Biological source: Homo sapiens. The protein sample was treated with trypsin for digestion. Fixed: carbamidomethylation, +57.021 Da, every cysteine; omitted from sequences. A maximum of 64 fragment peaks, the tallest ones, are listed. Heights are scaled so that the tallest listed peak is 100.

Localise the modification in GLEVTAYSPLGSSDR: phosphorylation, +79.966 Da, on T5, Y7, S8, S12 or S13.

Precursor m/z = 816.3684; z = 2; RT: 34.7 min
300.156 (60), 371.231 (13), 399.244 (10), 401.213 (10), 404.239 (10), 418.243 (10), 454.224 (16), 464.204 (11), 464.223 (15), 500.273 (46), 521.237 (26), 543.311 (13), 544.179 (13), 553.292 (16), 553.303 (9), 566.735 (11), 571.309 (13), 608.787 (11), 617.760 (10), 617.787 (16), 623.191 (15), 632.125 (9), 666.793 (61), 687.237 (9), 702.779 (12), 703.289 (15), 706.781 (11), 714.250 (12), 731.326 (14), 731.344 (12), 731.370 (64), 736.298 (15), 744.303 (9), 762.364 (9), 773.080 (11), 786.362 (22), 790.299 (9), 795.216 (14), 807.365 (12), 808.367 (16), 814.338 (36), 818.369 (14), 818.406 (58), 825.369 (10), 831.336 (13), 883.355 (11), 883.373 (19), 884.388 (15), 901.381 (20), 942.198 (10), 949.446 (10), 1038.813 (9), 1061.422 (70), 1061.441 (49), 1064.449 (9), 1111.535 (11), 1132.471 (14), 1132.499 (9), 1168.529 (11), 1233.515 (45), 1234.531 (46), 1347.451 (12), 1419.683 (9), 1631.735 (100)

The position is Y7, as in GLEVTAY(+79.97)SPLGSSDR. b7 at 814.338 and y8 at 818.406 can be matched with the modification on Y7, but not with it on S8. There is a fit between b5 at 500.273, y9 at 1061.422 and y10 at 1132.471 and Y7, and none between b5 at 500.273, y9 at 1061.422 and y10 at 1132.471 and T5. Localization to Y7 is in line with y7 at 731.370, b7 at 814.338 and y8 at 818.406; localization to S12 is not.

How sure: firm
Peak assignments: 300.156 (b3); 464.204 (y4); 500.273 (b5); 521.237 (y5); 543.311 (a6); 553.303 (b6-H2O); 566.735 (y10^2); 571.309 (b6); 666.793 (y12^2); 731.326 (y13^2); 731.370 (y7); 807.365 (precursor-H2O^2); 814.338 (b7); 818.406 (y8); 883.355 (b8-H2O); 901.381 (b8); 1061.422 (y9); 1132.471 (y10); 1168.529 (b11); 1233.515 (y11); 1631.735 (precursor)